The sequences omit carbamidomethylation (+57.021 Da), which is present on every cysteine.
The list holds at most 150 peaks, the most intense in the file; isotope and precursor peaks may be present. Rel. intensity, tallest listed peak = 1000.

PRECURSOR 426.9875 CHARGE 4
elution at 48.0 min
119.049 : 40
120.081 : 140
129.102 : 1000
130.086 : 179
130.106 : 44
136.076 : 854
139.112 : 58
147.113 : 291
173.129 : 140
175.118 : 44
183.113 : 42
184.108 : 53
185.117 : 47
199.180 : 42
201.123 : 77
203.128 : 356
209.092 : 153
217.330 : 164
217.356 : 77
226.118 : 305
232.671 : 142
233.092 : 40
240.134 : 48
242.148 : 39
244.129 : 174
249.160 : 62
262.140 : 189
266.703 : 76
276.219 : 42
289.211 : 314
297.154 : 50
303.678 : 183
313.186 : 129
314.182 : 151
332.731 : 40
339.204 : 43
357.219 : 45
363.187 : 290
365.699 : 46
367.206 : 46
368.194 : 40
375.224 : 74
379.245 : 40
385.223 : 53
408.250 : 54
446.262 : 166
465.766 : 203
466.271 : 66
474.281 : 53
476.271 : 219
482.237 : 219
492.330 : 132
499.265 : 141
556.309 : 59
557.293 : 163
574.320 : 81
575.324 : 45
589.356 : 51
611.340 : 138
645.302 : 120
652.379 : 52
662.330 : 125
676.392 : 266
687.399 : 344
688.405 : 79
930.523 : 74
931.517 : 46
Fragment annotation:
147.11	y1 +K
262.14	y2 +D
375.22	y3 +L
446.26	y4 +A
574.32	y5 +Q
687.40	y6 +L
408.25	y7(2+) +K
930.52	y8 +D
465.77	y8(2+)
314.18	b3 +KNA
385.22	b4 +A
499.27	b5 +N
662.33	b6 +Y
129.10	y1-H2O
130.09	y1-NH3
244.13	y2-H2O
357.22	y3-H2O
556.31	y5-H2O
557.29	y5-NH3
226.12	b2-NH3
297.15	b3-NH3
367.21	b4-H2O
368.19	b4-NH3
184.11	b4-H2O(2+)
482.24	b5-NH3
645.30	b6-NH3
242.15	int(LQ)
313.19	int(LQA)
136.08	imm Y
130.11	y1-H2O+i
466.27	y8(2+)+i
575.32	y5+i
688.41	y6+i
Top candidate: KNAANYIDKLQALDK (confident)
PTMs: none; Theoretical neutral mass: 1703.9206 Da; Precursor error: +0.2 ppm; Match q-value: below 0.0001; Observed mass: 1703.921 Da; Order not shown by the fragments: K1-A3

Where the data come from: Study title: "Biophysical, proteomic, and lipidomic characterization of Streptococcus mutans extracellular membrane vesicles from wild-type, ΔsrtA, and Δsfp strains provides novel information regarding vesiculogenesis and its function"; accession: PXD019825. The sample comes from Streptococcus mutans serotype C. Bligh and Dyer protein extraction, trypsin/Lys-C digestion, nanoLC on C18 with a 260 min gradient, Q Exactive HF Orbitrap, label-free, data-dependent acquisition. The sample: material: cytoplasmic membrane; medium: Terleckyj defined medium; genotype: wild type. Enzyme used for proteolysis: trypsin. Note that the instrument was Q Exactive HF.